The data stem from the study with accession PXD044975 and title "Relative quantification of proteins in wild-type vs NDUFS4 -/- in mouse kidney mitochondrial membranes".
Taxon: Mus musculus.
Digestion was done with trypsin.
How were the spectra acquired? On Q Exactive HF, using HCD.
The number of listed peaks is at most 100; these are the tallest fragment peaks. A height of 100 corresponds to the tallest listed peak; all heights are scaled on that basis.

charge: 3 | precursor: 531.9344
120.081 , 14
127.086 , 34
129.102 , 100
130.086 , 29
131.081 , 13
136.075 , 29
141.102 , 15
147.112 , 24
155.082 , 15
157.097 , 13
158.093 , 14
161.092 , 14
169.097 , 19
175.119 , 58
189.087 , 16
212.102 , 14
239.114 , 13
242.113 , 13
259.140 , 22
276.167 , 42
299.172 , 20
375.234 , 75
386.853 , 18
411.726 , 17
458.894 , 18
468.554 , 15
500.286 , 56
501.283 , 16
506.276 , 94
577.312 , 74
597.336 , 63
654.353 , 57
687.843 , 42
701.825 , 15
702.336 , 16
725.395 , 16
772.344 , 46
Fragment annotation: y1-H2O 129.102 | y1-NH3 130.086 | y1 147.112 | internal GGP 212.102 | y7++ 299.172 | y10++ 411.726 | y6 500.286 | y7 597.336 | y8 654.353 | y9 725.395 | b8 772.344
Leading candidate: AKDEVDGGPAGPPGGAAK
ID confidence: 90%
Monoisotopic mass: 1592.7794 Da | Mass error: +1.2 ppm | Cleavages seen: 6 of 17 | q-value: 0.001 | Neutral mass: 1592.781 Da | Termini: one end was not made by the enzyme | Residues the ladder does not order: A1-G8, P13-A17